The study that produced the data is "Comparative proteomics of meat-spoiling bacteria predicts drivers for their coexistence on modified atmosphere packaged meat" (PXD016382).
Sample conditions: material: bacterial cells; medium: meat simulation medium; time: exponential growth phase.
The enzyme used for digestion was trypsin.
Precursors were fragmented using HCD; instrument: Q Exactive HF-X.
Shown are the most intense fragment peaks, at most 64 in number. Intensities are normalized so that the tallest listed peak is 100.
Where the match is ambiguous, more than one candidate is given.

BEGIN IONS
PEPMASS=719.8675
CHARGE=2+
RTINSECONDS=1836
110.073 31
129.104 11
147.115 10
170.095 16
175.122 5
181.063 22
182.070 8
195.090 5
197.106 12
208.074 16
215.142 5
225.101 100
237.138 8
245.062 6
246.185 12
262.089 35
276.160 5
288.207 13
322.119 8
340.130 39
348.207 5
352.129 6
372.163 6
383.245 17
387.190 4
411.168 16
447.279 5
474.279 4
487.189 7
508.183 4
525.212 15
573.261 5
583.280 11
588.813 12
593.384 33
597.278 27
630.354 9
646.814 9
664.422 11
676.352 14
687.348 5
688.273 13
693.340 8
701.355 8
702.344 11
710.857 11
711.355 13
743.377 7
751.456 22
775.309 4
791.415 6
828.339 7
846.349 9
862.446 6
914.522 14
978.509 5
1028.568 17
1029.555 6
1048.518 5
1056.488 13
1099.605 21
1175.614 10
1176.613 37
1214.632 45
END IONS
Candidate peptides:
1) SHDANYSAPLHVK | very strong, 99%
Chemical formula: C63H95N19O20 | Theoretical neutral mass: 1437.7001 Da | Mass error: +14.1 ppm | Share of listed intensity explained: 65% | Measured neutral mass: 1437.720 Da | Order taken from the database: P9-L10
Interpreted peaks:
147.115	y1
246.185	y2
383.245	y3
593.384	y5
664.422	y6
751.456	y7
914.522	y8
1028.568	y9
1099.605	y10
1214.632	y11
676.352	y12++
225.101	b2
340.130	b3
411.168	b4
525.212	b5
688.273	b6
775.309	b7
846.349	b8
1056.488	b10
597.278	b11++
646.814	b12++
129.104	y1-H2O
322.119	b3-H2O
508.183	b5-NH3
828.339	b8-H2O
197.106	a2
710.857	p-H2O++
711.355	p-NH3++
237.138	int(HV)
348.207	int(PLH)
447.279	int(PLHV)
110.073	immonium H